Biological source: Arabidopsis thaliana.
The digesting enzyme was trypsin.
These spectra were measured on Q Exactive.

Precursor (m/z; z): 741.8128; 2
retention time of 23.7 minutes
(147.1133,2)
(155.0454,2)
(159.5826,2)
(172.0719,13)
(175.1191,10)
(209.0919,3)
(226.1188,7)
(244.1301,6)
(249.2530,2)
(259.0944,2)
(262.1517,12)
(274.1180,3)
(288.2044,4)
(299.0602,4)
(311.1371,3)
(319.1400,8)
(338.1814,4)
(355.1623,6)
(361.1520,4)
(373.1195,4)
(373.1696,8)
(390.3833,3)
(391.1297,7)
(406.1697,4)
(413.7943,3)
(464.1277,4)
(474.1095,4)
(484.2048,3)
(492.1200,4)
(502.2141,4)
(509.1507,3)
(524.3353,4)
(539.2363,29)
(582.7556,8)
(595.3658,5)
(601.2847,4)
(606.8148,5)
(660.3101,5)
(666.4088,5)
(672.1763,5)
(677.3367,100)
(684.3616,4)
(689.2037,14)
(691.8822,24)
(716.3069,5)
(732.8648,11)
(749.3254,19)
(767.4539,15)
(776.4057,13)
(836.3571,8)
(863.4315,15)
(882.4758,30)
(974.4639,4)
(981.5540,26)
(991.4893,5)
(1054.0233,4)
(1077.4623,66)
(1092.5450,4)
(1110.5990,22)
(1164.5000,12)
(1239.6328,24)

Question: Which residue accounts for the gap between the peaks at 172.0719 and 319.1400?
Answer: Measured gap 147.0681 versus residue mass 147.0684: a match to phenylalanine (F).

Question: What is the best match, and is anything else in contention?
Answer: GNFSPGSSPSGMDSR - probable

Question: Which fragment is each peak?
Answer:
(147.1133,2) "?"
(155.0454,2) "b2-NH3+"
(159.5826,2) "?"
(172.0719,13) "b2+"
(175.1191,10) "y1+"
(209.0919,3) "?"
(226.1188,7) "?"
(244.1301,6) "?"
(249.2530,2) "?"
(259.0944,2) "?"
(262.1517,12) "y2+"
(274.1180,3) "?"
(288.2044,4) "?"
(299.0602,4) "?"
(311.1371,3) "?"
(319.1400,8) "b3+"
(338.1814,4) "?"
(355.1623,6) "?"
(361.1520,4) "?"
(373.1195,4) "?"
(373.1696,8) "?"
(390.3833,3) "?"
(391.1297,7) "internal SGMD"
(406.1697,4) "b4+"
(413.7943,3) "?"
(464.1277,4) "?"
(474.1095,4) "?"
(484.2048,3) "?"
(492.1200,4) "?"
(502.2141,4) "?"
(509.1507,3) "?"
(524.3353,4) "?"
(539.2363,29) "y11++"
(582.7556,8) "y12++"
(595.3658,5) "?"
(601.2847,4) "?"
(606.8148,5) "?"
(660.3101,5) "?"
(666.4088,5) "?"
(672.1763,5) "?"
(677.3367,100) "?"
(684.3616,4) "?"
(689.2037,14) "?"
(691.8822,24) "?"
(716.3069,5) "b8-H2O+"
(732.8648,11) "?"
(749.3254,19) "y7+"
(767.4539,15) "?"
(776.4057,13) "?"
(836.3571,8) "y8+"
(863.4315,15) "?"
(882.4758,30) "?"
(974.4639,4) "?"
(981.5540,26) "?"
(991.4893,5) "?"
(1054.0233,4) "?"
(1077.4623,66) "y11+"
(1092.5450,4) "?"
(1110.5990,22) "?"
(1164.5000,12) "y12+"
(1239.6328,24) "?"
Probably co-isolated: DKEEVDTAAHVIR (2+, m/z 741.88): b2+ 244.1301, y2+ 288.2044, b3+ 373.1696, b4+ 502.2141, y5+ 595.3658, b5+ 601.2847, y6+ 666.4088, y7+ 767.4539, y8+ 882.4758, y9+ 981.5540, y10+ 1110.5990, y11+ 1239.6328